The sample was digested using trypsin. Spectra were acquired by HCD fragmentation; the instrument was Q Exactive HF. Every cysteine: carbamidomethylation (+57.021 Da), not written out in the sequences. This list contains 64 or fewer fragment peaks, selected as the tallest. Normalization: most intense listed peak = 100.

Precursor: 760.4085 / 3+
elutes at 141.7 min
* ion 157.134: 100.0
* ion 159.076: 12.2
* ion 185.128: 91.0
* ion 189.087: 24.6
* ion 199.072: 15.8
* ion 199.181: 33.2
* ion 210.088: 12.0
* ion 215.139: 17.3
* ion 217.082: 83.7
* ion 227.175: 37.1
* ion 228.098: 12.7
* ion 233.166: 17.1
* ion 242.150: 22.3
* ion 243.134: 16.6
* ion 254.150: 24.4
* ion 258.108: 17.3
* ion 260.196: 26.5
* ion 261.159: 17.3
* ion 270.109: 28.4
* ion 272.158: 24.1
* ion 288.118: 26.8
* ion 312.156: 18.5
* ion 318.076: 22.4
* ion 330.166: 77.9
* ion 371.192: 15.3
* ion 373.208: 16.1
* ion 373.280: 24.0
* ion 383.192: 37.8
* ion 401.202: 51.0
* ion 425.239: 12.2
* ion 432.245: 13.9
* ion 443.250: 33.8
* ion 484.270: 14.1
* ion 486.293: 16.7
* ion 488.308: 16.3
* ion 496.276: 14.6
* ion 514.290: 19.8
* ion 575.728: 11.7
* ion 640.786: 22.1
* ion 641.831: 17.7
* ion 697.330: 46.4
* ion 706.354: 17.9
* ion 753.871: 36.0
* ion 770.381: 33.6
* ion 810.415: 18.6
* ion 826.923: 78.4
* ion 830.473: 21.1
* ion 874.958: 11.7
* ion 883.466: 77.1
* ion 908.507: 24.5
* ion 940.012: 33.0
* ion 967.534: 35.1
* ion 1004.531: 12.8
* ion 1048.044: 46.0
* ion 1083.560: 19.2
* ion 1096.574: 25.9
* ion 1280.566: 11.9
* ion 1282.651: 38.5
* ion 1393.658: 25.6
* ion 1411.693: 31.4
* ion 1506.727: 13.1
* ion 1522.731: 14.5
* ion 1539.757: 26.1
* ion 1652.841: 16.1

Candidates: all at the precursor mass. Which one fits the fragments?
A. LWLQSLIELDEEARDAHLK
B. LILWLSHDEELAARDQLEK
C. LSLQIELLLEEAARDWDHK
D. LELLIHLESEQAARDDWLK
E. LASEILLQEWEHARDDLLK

E, that is, LASEILLQEWEHARDDLLK. b and y ions matched in the spectrum: 2 for A, 2 for B, 1 for C, 3 for D and 24 for E.

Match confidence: 99%
Explained peaks: y2 260.196; y3 373.280; y4 488.308; y7 830.473; y8 967.534; y8 2+ 484.270; y9 1096.574; y10 1282.651; y10 2+ 641.831; y11 1411.693; y11 2+ 706.354; y12 1539.757; y12 2+ 770.381; y13 1652.841; y13 2+ 826.923; y14 2+ 883.466; y15 2+ 940.012; y16 2+ 1004.531; y17 2+ 1048.044; y18 2+ 1083.560; b2 185.128; b3 272.158; b4 401.202; b5 514.290; y12-NH3 1522.731; y14-NH3 2+ 874.958; b3-H2O 254.150; b4-H2O 383.192; b5-H2O 496.276; a2 157.134; a4 373.208; a5 486.293; int(AS) 159.076; int(SE-CO) 189.087; int(SE-H2O) 199.072; int(IL-CO) 199.181; int(EI-CO) 215.139; int(SE) 217.082; int(IL) 227.175; int(LQ) 242.150; int(EI) 243.134; int(QE) 258.108; int(ASE-H2O) 270.109; int(ASE) 288.118; int(SEI-H2O) 312.156; int(SEI) 330.166; int(LQE) 371.192; int(SEIL) 443.250